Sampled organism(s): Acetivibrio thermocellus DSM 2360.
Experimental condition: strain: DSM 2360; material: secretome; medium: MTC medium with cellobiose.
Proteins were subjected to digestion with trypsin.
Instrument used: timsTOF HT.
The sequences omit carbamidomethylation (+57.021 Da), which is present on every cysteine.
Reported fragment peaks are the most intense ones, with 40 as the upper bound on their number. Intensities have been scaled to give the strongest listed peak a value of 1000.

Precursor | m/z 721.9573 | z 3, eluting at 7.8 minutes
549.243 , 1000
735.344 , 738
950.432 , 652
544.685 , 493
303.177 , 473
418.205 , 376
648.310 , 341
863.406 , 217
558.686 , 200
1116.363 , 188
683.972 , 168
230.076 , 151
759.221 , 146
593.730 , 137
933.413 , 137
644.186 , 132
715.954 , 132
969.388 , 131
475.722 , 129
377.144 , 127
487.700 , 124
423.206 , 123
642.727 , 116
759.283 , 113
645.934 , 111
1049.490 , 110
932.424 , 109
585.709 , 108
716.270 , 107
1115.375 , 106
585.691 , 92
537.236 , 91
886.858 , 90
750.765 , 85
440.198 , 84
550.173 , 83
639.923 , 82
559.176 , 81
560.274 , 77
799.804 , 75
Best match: DNFQDNGNWVSQSVMDQR, carrying an aluminium ion in place of three protons (+23.958 Da) at an undetermined site (fairly high, 90%)
Protein match: Beta-xylanase (Cthe_0912, A3DDW7)
Residues: 291-308
Ions assigned:
- 549.243: y4
- 735.344: y6
- 950.432: y8
- 303.177: y2
- 418.205: y3
- 648.310: y5
- 863.406: y7
- 230.076: b2
- 933.413: y8-NH3
- 644.186: b5
- 715.954: prec-H2O+++
- 475.722: y8++
- 377.144: b3
- 1049.490: y9
- 932.424: y8-H2O
- 1115.375: b9